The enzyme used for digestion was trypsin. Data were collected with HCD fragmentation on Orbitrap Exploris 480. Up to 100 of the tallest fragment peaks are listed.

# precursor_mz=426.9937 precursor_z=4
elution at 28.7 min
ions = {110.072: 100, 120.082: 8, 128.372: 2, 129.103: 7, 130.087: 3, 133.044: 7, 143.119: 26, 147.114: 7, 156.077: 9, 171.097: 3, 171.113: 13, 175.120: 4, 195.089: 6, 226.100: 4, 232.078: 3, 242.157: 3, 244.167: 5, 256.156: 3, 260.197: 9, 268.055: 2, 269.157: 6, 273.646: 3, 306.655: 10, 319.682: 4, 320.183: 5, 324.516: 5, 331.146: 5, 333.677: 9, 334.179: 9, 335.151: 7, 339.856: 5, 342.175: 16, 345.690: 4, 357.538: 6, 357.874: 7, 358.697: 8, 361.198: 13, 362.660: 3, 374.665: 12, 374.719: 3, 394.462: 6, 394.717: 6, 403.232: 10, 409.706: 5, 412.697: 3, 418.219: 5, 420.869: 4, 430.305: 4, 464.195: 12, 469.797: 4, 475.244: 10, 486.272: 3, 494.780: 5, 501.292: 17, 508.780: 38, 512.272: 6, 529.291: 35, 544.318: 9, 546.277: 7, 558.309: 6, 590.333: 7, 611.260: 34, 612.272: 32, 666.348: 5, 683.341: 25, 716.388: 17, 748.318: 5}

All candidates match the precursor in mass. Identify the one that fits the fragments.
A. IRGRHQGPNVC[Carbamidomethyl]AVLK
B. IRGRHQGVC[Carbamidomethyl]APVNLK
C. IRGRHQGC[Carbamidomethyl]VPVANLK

Option: A; peptide: IRGRHQGPNVC[Carbamidomethyl]AVLK. The matched b and y ions number 10 for A, 7 for B and 7 for C.

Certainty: confident, 99%
Fragment annotation: immonium H = 110.072, y1-H2O = 129.103, y1-NH3 = 130.087, immonium C(cam) = 133.044, y1 = 147.114, b4 2+ = 242.157, y2 = 260.197, b7 3+ = 269.157, internal VC[Carbamidomethyl]A = 331.146, b6 2+ = 374.719, b7-NH3 2+ = 394.717, b7 2+ = 403.232, y4 = 430.305, b9 2+ = 508.780, b10 2+ = 558.309, y5 = 590.333
Looks chimeric with: RFGPAHFEC[Carbamidomethyl]R, charge 3, m/z 426.21; its peaks: y1 = 175.120, y2 = 335.151, b3 = 361.198, y3 = 464.195, b5 = 529.291, y4 = 611.260, b6 = 666.348, y5 = 748.318